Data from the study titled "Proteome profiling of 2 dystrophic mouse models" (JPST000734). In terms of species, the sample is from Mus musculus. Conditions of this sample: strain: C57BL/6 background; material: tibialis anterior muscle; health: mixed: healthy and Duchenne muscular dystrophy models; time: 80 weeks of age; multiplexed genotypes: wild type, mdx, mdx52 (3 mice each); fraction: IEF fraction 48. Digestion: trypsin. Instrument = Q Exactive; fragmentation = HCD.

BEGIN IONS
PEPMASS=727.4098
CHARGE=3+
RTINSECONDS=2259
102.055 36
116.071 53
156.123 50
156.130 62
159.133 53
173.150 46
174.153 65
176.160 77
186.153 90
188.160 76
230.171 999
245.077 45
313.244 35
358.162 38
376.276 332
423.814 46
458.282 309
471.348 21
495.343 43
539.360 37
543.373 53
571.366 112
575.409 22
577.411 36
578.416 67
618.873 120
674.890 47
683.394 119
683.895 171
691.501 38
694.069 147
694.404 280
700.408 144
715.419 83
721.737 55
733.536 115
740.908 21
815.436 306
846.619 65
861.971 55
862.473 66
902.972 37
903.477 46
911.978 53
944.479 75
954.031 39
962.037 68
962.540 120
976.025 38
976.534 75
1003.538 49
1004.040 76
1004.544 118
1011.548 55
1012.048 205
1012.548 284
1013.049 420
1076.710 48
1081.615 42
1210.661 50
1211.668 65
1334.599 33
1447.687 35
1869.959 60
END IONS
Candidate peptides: {"(+229.16)-K(+100.02)LEDEC(+57.02)TELK(+229.16)K(+229.16)": 0.90}
Mods: a TMT 6/10/11-plex tag on the N-terminus, succinylation on K1, carbamidomethylation on C6, a TMT 6/10/11-plex tag on K10 and a TMT 6/10/11-plex tag on K11
Formula: C86[13C]12H165N18[15N]3O31S
Theoretical neutral mass: 2179.2015 Da
Precursor error: +2.8 ppm
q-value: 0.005
Source protein: Myosin-7B (Myh7b, A2AQP0)
Position in protein: 949-959
Fragment annotation:
immonium E	102.055
whole tag	230.171
int. LED	358.162
y_1	376.276
y_3^2	423.814
b_1	458.282
a_2	543.373
b_2	571.366
y_6^2	618.873
y_7^2	683.394
y_7^2 isotope	683.895
b_3	700.408
p-NH3^3	721.737
y_2	733.536
y_8^2	740.908
b_4	815.436
y_3	846.619
y_10^2	861.971
y_10^2 isotope	862.473
b_10^2	902.972
b_10^2 isotope	903.477
b_5	944.479
y_5	1076.710
b_8	1334.599
b_9	1447.687